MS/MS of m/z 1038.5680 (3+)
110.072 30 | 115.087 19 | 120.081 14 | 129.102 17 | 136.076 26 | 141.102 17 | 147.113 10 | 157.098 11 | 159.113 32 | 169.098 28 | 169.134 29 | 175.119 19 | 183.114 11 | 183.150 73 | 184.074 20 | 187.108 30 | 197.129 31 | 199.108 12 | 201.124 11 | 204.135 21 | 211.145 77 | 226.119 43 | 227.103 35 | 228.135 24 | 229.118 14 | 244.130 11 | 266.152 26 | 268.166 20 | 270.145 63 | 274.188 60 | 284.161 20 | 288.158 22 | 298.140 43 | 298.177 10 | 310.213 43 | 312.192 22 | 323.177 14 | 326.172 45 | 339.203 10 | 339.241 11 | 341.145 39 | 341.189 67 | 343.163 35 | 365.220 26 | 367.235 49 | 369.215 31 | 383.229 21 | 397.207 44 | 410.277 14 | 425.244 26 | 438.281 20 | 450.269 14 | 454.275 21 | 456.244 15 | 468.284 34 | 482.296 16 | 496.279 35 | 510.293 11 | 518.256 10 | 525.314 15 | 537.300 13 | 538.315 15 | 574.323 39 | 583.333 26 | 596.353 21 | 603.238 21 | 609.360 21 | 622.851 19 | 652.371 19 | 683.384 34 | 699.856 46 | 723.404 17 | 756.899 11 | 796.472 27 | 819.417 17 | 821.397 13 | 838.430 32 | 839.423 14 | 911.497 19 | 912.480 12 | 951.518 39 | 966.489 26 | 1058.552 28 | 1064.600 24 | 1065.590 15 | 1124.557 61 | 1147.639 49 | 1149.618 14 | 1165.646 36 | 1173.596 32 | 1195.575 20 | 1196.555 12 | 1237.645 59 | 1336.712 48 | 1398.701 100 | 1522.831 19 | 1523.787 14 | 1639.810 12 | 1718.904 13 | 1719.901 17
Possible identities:
1. APEVVLNDLITPLVGALPQDFDLSAALHGK: 99%
Calculated monoisotopic mass: 3112.6809 Da; Explained intensity: 51%; Bonds covered: 22 of 29; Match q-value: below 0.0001
Assignments: 1398.70 = y13; 341.19 = y3; 270.15 = a3; 1147.64 = b11-H2O; 367.24 = PLVG internal; 699.86 = y13++; 326.17 = PEV internal; 397.21 = b4; 310.21 = PLV internal; 298.14 = b3; 341.15 = PQD internal; 951.52 = b9; 1165.65 = b11; 343.16 = LND internal; 496.28 = b5; 468.28 = a5; 683.38 = y7; 838.43 = b8; 1173.60 = y11; 369.22 = a4; 187.11 = y2-NH3; 110.07 = imm. H; 1058.55 = y10; 169.10 = b2; 796.47 = y8; 1064.60 = b10; 228.14 = VGA internal; 312.19 = ITP internal; 204.14 = y2; 609.36 = b6; 454.28 = y4; 596.35 = y6; 603.24 = PQDFD internal; 911.50 = y9; 652.37 = PEVVLN internal; 141.10 = a2; 723.40 = b7; 129.10 = y1-H2O; 525.31 = y5; 456.24 = LNDL internal; 120.08 = imm. F; 821.40 = b8-NH3; 339.20 = LPQ internal; 147.11 = y1

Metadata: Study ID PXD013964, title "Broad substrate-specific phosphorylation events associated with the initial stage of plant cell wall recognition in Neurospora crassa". Sampled organism(s): Neurospora crassa. Sample conditions: strain: FGSC 2489; genotype: wild type; medium: Vogel's salts, pre-grown on 2% sucrose; treatment: D-xylose; dose: 2 mM; time: 2 minute. Proteins were cut into peptides with trypsin. Instrument used: Q Exactive.